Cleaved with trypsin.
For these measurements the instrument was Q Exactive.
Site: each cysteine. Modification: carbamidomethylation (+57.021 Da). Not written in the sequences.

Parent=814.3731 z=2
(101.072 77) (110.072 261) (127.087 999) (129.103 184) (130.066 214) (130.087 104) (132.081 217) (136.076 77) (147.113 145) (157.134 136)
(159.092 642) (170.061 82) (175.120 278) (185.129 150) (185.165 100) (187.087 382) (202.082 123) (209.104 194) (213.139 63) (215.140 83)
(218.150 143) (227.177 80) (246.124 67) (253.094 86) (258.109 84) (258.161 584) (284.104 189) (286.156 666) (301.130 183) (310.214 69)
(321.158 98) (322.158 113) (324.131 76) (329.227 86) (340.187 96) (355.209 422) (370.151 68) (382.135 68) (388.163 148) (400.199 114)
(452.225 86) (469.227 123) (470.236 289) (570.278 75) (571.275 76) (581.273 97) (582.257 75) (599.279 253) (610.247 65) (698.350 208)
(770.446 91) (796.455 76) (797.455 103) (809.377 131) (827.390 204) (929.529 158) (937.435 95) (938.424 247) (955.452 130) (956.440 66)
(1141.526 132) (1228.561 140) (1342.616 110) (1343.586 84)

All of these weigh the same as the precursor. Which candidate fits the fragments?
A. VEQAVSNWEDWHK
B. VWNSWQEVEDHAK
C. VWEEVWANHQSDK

Pick B, VWNSWQEVEDHAK.

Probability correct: 0.90
Peak identities: immonium Q = 101.072, immonium H = 110.072, y1-H2O = 129.103, y1-NH3 = 130.087, y1 = 147.113, immonium W = 159.092, internal NS = 202.082, internal HA = 209.104, y2 = 218.150, internal DH = 253.094, internal QE = 258.109, a2 = 258.161, b2 = 286.156, internal WN = 301.130, internal DHA = 324.131, y3 = 355.209, internal WNS-H2O = 370.151, internal EDH = 382.135, internal WNS = 388.163, b3 = 400.199, y4-H2O = 452.225, y4 = 470.236, y5-H2O = 581.273, y5-NH3 = 582.257, y5 = 599.279, y6 = 698.350, y7-H2O = 809.377, y7 = 827.390, y8-H2O = 937.435, y8-NH3 = 938.424, y8 = 955.452, y9 = 1141.526, y10 = 1228.561, y11 = 1342.616